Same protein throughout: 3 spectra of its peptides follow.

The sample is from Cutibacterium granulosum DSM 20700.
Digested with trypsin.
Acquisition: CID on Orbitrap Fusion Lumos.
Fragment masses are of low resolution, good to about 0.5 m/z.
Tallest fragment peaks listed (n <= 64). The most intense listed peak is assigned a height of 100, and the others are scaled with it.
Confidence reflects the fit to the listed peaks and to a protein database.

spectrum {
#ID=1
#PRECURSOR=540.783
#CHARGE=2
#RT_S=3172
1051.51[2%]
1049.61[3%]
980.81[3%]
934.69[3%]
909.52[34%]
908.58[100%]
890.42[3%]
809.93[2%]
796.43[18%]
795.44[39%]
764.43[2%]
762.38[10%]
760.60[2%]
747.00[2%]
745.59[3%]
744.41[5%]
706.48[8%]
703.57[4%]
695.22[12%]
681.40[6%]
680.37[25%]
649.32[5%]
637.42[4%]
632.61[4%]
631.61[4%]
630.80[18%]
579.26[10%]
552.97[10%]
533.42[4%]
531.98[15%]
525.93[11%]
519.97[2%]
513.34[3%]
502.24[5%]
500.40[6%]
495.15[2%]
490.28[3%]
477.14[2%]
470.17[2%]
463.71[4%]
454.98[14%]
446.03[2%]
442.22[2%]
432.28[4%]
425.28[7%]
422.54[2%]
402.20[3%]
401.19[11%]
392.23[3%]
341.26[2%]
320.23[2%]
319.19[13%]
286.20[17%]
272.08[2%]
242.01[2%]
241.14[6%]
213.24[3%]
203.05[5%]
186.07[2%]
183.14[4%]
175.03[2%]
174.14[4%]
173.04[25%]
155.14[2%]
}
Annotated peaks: b(2)-H2O (155.14); b(2) (173.04); b(3) (286.20); y(3) (319.19); b(4) (401.19); b(4) iso1 (402.20); y(4) (432.28); y(8)²⁺ (454.98); y(9)²⁺ (490.28); b(5) (502.24); p-H2O²⁺ (531.98); y(5) (579.26); b(6) (649.32); y(6) (680.37); y(6) iso1 (681.40); b(7)-H2O (744.41); b(7)-H2O iso1 (745.59); b(7) (762.38); y(7) (795.44); y(7) iso1 (796.43); y(8)-H2O (890.42); y(8) (908.58); y(8) iso1 (909.52)
Ranked matches:
  TALDTFLGDK (confident, 99%)

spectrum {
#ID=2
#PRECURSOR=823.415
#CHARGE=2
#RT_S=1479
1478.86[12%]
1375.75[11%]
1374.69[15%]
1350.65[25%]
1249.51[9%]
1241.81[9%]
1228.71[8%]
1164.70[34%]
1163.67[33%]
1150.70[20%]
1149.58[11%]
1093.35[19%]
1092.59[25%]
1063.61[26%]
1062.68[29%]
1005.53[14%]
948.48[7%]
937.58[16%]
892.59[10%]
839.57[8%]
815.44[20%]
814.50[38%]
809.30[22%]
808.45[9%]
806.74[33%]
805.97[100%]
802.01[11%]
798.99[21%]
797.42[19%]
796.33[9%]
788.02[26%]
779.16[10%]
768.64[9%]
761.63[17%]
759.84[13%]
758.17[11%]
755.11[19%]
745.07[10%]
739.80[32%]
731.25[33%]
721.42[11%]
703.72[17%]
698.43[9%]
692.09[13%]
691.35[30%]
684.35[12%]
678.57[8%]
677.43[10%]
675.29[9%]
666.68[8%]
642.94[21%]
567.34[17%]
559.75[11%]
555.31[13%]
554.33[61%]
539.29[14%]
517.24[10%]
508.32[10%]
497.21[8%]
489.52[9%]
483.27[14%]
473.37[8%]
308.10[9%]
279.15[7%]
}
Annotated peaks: b(3)-H2O (279.15); b(4) (483.27); y(4) (497.21); y(5) (554.33); y(5) iso1 (555.31); b(5)-NH3 (567.34); y(13)²⁺ (675.29); y(6) (691.35); b(7) (698.43); y(14)²⁺ (739.80); y(15)²⁺ (788.02); p-H2O²⁺ (814.50); b(10)-H2O (937.58); y(9) (948.48); y(10) (1005.53); y(11) (1062.68); b(11) (1092.59); b(12) (1149.58); y(12) (1163.67); b(13)-H2O (1228.71); b(14) (1374.69); b(14) iso1 (1375.75)
Ranked matches:
  APQWTGGGTVHGPQPR (confident, 99%)

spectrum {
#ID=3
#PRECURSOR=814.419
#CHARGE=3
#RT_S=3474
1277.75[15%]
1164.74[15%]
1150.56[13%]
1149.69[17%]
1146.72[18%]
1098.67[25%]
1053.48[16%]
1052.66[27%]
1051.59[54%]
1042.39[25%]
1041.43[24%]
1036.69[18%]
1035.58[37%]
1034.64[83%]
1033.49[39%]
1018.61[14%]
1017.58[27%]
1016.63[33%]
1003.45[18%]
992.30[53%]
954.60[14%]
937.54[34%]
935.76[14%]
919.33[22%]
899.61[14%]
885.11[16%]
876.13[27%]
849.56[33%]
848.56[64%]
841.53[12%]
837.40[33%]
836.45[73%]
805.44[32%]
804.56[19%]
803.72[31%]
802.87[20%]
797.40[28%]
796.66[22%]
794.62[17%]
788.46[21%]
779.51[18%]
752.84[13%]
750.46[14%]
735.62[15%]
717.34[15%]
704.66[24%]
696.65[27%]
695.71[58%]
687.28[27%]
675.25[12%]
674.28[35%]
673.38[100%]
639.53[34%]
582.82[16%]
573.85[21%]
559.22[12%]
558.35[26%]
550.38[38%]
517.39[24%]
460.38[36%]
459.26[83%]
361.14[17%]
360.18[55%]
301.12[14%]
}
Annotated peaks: y(3) (360.18); y(3) iso1 (361.14); y(4) (459.26); y(4) iso1 (460.38); y(5) (558.35); y(5) iso1 (559.22); y(10)²⁺ (582.82); b(12)²⁺ (639.53); y(6) (673.38); y(6) iso1 (674.28); y(12)²⁺ (704.66); b(7)-H2O (717.34); b(14)²⁺ (752.84); y(14)-H2O²⁺ (788.46); b(15)-H2O²⁺ (794.62); y(14)²⁺ (797.40); b(15)²⁺ (803.72); y(7) (836.45); y(7) iso1 (837.40); b(8) (848.56); b(8) iso1 (849.56); b(16)-H2O²⁺ (876.13); b(16)²⁺ (885.11); y(8) (937.54); b(18)²⁺ (992.30); b(10)-H2O (1016.63); b(10) (1034.64); b(10) iso1 (1035.58); b(19)²⁺ (1041.43); y(9) (1051.59); y(9) iso1 (1052.66); b(20)²⁺ or y(20)-H2O²⁺ (1098.67); b(11) (1149.69); b(11) iso1 (1150.56); y(10) (1164.74); b(12) (1277.75)
Ranked matches:
  NLAEAHVLSVDQLNTYDVVNAR (confident, 99%)

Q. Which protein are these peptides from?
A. Large ribosomal subunit protein uL4 (rplD, U1F7X2).

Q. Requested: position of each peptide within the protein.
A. APQWTGGGTVHGPQPR (83-98), NLAEAHVLSVDQLNTYDVVNAR (173-194), TALDTFLGDK (201-210).

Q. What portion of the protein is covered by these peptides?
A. The peptides include 48 of the 292 residues of the protein (16%).